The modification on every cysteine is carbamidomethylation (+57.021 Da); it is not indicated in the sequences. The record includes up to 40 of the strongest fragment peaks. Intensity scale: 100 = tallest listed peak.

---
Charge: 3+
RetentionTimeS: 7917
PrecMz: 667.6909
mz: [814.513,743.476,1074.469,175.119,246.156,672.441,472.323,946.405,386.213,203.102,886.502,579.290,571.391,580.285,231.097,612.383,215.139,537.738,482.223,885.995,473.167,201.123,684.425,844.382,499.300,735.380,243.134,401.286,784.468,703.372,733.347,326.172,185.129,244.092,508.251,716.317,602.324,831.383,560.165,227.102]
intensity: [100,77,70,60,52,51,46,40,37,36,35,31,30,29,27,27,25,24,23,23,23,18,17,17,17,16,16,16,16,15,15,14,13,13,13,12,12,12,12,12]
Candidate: TESDRIEDQIAATVALLR
Confidence: very strong, 99%
Lower-ranked matches: none
Modifications: none; Elemental formula: C84H145N25O31; Precursor mass error: -1.5 ppm; Intensity explained: 64%; Bonds covered: 11 of 17; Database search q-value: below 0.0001; Neutral mass: 2000.051 Da
Matched peaks: 814.51 [y(8)], 743.48 [y(7)], 1074.47 [b(9)], 175.12 [y(1)], 672.44 [y(6)], 472.32 [y(4)], 946.41 [b(8)], 203.10 [a(2)], 886.50 [y(16)++ isotope], 571.39 [y(5)], 231.10 [b(2)], 215.14 [internal IE-CO], 537.74 [b(9)++], 886.00 [y(16)++], 201.12 [internal TV], 243.13 [internal IE], 401.29 [y(3)], 185.13 [internal IA], 244.09 [internal DQ], 831.38 [b(7)]

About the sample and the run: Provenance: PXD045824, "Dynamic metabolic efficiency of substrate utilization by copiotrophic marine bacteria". The study's record names Alteromonas macleodii and Ruegeria pomeroyi DSS-3. Recorded for this sample: strain: DSS-3; material: cells; medium: acetate. Enzyme used for proteolysis: trypsin. The instrument used was Orbitrap Fusion.